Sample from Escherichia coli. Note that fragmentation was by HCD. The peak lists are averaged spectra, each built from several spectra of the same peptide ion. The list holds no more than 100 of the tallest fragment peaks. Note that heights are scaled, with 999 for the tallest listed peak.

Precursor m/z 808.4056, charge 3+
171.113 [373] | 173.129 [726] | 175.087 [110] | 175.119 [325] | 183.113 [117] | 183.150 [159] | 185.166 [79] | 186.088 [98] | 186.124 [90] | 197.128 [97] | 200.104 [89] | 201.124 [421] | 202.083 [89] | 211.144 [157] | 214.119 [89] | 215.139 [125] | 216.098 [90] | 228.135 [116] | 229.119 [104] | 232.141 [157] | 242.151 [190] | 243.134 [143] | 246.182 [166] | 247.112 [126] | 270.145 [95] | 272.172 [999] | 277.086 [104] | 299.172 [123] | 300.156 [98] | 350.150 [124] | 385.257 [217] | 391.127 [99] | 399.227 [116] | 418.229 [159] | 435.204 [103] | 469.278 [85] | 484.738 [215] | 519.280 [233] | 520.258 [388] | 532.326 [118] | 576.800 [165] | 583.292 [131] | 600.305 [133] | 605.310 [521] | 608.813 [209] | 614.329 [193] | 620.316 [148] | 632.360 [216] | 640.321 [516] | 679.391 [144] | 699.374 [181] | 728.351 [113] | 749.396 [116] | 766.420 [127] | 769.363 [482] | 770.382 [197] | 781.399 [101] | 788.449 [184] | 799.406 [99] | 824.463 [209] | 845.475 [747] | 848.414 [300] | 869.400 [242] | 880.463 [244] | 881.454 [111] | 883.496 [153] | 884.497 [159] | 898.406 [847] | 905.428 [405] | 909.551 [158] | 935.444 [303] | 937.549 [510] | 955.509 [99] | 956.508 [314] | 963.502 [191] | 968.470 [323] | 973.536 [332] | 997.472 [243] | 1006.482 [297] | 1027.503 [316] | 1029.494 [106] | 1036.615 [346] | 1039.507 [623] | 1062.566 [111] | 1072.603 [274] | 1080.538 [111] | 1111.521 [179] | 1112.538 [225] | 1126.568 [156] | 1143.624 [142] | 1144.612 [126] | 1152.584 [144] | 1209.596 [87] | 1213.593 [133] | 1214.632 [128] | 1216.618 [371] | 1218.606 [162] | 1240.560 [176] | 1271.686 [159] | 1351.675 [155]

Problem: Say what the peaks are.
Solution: a2 (173.129), y1 (175.119), b2-H2O (183.113), b2 (201.124), y2 (232.141), internal M(+15.99)EN (391.127), b8 2+ (469.278), b5 (614.329), y6 (640.321), internal PLIVM(+15.99)E (699.374), y7 (769.363), b7 (824.463), y15-NH3 2+ (848.414), y8 (898.406), a8 (909.551), b8 (937.549), y9 (997.472), b9 (1036.615), y10 (1111.521), y10 iso1 (1112.538), y11 (1240.560)

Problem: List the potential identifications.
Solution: SIEQRPLIVM(+15.99)ENVEEGGFFGR 99%

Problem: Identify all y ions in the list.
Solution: y1, y2, y6, y7, y8, y9, y10 and y11.